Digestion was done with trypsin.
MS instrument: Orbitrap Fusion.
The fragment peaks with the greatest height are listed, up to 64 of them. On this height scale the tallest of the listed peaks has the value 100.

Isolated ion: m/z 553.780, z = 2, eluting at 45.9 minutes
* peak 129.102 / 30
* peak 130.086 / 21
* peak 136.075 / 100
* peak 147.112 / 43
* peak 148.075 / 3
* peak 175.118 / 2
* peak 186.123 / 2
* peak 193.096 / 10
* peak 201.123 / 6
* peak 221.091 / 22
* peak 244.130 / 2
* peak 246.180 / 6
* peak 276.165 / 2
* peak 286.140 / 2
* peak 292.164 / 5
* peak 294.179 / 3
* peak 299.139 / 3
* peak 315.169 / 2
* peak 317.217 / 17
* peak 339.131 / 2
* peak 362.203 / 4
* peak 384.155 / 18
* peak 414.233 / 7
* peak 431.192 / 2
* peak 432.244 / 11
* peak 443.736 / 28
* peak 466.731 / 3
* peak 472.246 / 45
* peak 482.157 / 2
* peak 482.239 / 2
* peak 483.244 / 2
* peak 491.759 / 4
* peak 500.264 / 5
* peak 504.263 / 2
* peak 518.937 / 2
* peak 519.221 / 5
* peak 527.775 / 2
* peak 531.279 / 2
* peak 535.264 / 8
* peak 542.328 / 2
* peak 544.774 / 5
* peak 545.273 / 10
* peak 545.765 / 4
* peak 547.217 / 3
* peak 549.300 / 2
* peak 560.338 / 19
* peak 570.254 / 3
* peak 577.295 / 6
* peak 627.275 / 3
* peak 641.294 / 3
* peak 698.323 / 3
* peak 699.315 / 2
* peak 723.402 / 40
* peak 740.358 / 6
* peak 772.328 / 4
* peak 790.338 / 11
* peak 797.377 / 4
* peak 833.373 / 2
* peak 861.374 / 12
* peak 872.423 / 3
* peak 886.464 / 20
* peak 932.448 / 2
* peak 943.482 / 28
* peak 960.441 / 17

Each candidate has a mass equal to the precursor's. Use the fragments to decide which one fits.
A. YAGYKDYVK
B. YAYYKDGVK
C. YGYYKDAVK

C
Matches among the b and y ions: 8 for A, 7 for B and 18 for C.

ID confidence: very high, 99%
Fragment assignments:
| m/z | ion |
|---|---|
| 136.075 | immonium Y |
| 472.246 | y8 2+ |
| 147.112 | y1 |
| 723.402 | y6 |
| 129.102 | y1-H2O |
| 443.736 | y7 2+ |
| 943.482 | y8 |
| 221.091 | b2 |
| 130.086 | y1-NH3 |
| 886.464 | y7 |
| 560.338 | y5 |
| 384.155 | b3 |
| 960.441 | b8 |
| 317.217 | y3 |
| 861.374 | b7 |
| 790.338 | b6 |
| 432.244 | y4 |
| 193.096 | a2 |
| 414.233 | y4-H2O |
| 246.180 | y2 |
| 519.221 | a4 |
| 292.164 | int(YK) |
| 544.774 | p-H2O 2+ |
| 772.328 | b6-H2O |
| 362.203 | y6 2+ |
| 547.217 | b4 |
| 570.254 | int(YYKD) |
| 932.448 | a8 |
| 542.328 | y5-H2O |
| 431.192 | b7 2+ |
| 286.140 | int(DAV) |
| 244.130 | int(KD) |